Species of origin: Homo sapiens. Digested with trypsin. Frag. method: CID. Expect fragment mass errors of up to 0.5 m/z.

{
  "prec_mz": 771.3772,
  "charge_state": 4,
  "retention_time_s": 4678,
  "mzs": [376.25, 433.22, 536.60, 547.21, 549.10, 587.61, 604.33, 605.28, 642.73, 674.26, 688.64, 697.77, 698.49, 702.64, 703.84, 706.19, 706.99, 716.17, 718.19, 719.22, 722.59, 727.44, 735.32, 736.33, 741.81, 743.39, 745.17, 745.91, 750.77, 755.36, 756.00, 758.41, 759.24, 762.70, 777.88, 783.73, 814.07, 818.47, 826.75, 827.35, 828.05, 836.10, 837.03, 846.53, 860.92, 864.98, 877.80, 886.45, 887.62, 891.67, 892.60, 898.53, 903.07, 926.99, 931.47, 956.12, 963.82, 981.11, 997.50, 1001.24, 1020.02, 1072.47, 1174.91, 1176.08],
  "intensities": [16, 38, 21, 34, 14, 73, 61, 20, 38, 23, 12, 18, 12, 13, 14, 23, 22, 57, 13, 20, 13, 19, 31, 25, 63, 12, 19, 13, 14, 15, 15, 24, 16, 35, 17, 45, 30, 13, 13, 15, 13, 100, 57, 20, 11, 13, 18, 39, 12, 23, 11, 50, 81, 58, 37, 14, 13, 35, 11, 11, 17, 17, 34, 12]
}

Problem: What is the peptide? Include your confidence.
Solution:
- [TMT6plex]-SVNLDQWTQEQIQC[Carbamidomethyl]MQEMGNGK[TMT6plex] (prob. 0.99)

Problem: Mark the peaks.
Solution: {"376.25": "y1 +K[TMT6plex]", "433.22": "y2 +G", "547.21": "y3 +N", "604.33": "y4 +G", "735.32": "y5 +M", "762.70": "y11^2", "826.75": "y12^2 +Q", "758.41": "b5", "886.45": "b6 +Q", "1072.47": "b7 +W", "1174.91": "b17^2", "891.67": "y13^2 or b13-18^2", "605.28": "y4+i", "759.24": "b5+i", "887.62": "b6+i"}

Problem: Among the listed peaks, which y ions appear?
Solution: y1, y2, y3, y4, y5, y11 and y12.